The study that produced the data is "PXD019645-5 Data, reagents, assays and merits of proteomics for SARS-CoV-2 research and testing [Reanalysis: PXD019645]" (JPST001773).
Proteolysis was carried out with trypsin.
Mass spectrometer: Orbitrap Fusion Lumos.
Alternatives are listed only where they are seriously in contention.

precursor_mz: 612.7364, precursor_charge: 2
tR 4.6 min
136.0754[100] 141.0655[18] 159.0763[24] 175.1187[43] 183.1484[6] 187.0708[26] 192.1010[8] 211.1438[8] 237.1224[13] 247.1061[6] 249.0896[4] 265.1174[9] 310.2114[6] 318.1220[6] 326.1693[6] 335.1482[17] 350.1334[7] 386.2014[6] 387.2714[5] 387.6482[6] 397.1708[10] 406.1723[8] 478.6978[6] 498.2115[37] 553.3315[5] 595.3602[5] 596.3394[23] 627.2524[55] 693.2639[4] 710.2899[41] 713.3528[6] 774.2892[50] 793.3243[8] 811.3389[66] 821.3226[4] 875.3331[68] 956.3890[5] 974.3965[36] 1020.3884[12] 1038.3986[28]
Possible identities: {"GEYTM(+15.99)EYC(+57.02)R": "99%"}
Theoretical neutral mass: 1223.4587 Da; Mass error: -0.4 ppm; Measured neutral mass: 1223.458 Da; Stretches of unproven order: G1-E2
Marked peaks:
- Y immonium, 136.0754
- a(2), 159.0763
- y(1), 175.1187
- b(2), 187.0708
- int(YT-CO), 237.1224
- int(YT-H2O), 247.1061
- int(TM(+15.99)), 249.0896
- int(YT), 265.1174
- y(2)-NH3, 318.1220
- y(2), 335.1482
- b(3), 350.1334
- y(5)^2+, 387.6482
- y(3), 498.2115
- y(4), 627.2524
- y(5)-CH4SO, 710.2899
- y(5), 774.2892
- y(6)-CH4SO, 811.3389
- y(6), 875.3331
- y(7)-CH4SO, 974.3965
- y(7)-H2O, 1020.3884
- y(7), 1038.3986